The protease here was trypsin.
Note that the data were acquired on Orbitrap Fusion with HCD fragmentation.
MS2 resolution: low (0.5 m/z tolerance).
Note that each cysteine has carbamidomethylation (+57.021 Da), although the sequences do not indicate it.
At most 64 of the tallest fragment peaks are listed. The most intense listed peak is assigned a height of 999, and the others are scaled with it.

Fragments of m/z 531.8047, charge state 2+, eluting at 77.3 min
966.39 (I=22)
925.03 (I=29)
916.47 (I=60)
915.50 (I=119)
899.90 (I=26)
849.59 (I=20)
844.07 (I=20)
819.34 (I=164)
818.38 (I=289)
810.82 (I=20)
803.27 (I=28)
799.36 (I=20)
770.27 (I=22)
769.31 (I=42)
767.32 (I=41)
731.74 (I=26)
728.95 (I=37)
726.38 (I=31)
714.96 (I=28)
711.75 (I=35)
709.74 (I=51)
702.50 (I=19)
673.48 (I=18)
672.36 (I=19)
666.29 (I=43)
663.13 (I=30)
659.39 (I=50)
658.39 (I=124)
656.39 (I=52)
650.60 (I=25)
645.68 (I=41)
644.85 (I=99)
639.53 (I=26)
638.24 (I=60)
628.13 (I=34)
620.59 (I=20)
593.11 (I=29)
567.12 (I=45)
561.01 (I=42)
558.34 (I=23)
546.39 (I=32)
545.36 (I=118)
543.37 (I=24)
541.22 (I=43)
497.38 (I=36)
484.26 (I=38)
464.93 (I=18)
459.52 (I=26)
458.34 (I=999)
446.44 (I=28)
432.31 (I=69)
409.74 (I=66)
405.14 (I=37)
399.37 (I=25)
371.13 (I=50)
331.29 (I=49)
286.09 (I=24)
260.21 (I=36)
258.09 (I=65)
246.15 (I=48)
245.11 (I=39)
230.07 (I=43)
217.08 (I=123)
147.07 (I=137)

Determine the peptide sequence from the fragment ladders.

The precursor has m/z 531.8047 and charge 2+, which gives a neutral mass of 1061.595 Da.

y-ion ladder, read starting at the C-terminus, from H2O plus a proton (19.018):
y1 147.07: +128.05 = K/Q
y2 260.21: +113.14 = L/I
y3 331.29: +71.08 = A
y4 432.31: +101.02 = T
y5 545.36: +113.05 = L/I
y6 658.39: +113.03 = L/I
y7 818.38: +159.99 = C(+57.02)
y8 915.50: +97.12 = P
From the last y ion to the intact peptide (MH+): 147.10 = F

b-ion ladder, read starting at the N-terminus, from a single proton (1.007):
b2 245.11: +244.10 = a gap that fits D + E, or F + P, or L/I + M, or M(+15.99) + P (order open)
b3 405.14: +160.03 = C(+57.02)
b 916.47: +511.33 = a gap that this step does not resolve
Taking water and the last b ion from MH+ leaves 128.12 = K/Q

The matched peptide reads FPCLITALK and has a calculated mass of 1061.594 Da. Caveat: nothing in these steps tells L from I or K from Q.

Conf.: 99%
Explained peaks: 147.07 is y_1, 217.08 is a_2, 245.11 is b_2, 260.21 is y_2, 331.29 is y_3, 405.14 is b_3, 409.74 is y_7 2+, 432.31 is y_4, 458.34 is y_8 2+, 545.36 is y_5, 546.39 is y_5 isotope, 658.39 is y_6, 659.39 is y_6 isotope, 818.38 is y_7, 819.34 is y_7 isotope, 915.50 is y_8, 916.47 is b_8